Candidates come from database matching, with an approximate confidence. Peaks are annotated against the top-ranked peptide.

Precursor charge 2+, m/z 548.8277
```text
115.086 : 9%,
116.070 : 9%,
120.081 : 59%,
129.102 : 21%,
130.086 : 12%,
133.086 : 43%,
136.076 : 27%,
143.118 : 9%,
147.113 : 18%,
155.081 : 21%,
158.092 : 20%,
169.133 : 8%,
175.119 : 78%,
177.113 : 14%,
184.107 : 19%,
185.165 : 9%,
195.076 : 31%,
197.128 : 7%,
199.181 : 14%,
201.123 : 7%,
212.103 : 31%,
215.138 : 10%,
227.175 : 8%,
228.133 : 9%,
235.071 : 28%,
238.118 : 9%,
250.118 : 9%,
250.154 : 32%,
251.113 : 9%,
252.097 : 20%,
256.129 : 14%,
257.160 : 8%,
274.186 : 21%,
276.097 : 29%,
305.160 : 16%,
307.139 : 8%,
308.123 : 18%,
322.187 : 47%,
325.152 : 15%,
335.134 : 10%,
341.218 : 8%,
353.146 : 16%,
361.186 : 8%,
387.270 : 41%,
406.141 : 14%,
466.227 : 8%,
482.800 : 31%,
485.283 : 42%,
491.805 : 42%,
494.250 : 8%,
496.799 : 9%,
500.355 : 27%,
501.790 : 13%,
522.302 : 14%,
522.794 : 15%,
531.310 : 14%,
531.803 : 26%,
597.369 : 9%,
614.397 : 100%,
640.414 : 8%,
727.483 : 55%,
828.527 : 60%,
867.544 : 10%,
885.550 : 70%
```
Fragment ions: {"155.081": "int. PG", "158.092": "y(1)-NH3", "175.119": "y(1)", "184.107": "a(2)", "195.076": "b(2)-NH3", "197.128": "int. TL-H2O", "199.181": "int. IL-CO", "212.103": "b(2)", "215.138": "int. TL", "227.175": "int. IL", "228.133": "int. LN", "238.118": "int. PGT-H2O", "251.113": "b(3)-H2O", "252.097": "b(3)-NH3", "256.129": "int. PGT", "257.160": "y(2)-NH3", "274.186": "y(2)", "341.218": "int. LNI", "353.146": "b(4)-NH3", "387.270": "y(3)", "466.227": "b(5)-NH3", "482.800": "y(9)-H2O++", "491.805": "y(9)++", "500.355": "y(4)", "597.369": "y(5)-NH3", "614.397": "y(5)", "727.483": "y(6)", "828.527": "y(7)", "867.544": "y(8)-H2O", "885.550": "y(8)"}
Ranked matches:
- NPGTLNILVR, 0.99
Modifications: none
Elemental formula: C48H85N15O14
Theoretical neutral mass: 1095.6400 Da
Measured neutral mass: 1095.641 Da
Order taken from the database: none

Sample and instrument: Material from Homo sapiens was analysed. Sample details: material: urine; clinical group: healthy; extract: protein fraction (ultrafiltration retentate, digested); fraction: fraction 3-5; method: LC-MS/MS, Q Exactive. Precursor fragmentation: HCD.